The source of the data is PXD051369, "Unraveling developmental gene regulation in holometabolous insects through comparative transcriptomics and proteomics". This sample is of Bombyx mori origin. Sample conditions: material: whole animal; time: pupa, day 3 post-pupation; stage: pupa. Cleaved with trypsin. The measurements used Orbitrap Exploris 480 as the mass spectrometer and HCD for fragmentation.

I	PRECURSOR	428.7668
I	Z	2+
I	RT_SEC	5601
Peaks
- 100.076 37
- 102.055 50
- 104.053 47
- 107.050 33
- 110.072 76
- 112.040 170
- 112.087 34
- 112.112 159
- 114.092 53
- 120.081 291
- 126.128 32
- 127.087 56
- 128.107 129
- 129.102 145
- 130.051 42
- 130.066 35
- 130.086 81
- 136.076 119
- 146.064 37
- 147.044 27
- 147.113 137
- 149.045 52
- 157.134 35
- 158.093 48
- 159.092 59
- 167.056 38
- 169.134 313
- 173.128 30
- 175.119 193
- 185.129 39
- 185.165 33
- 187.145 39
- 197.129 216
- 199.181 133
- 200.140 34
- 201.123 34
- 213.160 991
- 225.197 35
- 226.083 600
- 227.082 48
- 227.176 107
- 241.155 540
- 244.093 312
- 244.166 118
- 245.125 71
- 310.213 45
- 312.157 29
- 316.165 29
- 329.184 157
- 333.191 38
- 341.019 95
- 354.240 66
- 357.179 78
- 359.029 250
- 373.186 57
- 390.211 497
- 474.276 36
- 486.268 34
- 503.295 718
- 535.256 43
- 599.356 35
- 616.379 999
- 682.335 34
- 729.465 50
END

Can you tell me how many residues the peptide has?
Number of residues: 8.

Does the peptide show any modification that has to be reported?
Yes. What should be reported: an acetaldehyde adduct on the N-terminus.

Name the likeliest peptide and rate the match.
[Delta:H(2)C(2)]-TLLIGASR - fairly confident, 85%

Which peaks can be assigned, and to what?
a1 at 100.076, imm R-17 at 112.087, y1-17 at 158.093, y1 at 175.119, int(LL-28) at 199.181, a2 at 213.160, int(LL) at 227.176, b2 at 241.155, y2-17 at 245.125, y3-17 at 316.165, int(IGAS) at 329.184, y3 at 333.191, b3 at 354.240, y4-17 at 373.186, y4 at 390.211, y5-17 at 486.268, y5 at 503.295, y6-17 at 599.356, y6 at 616.379, y7 at 729.465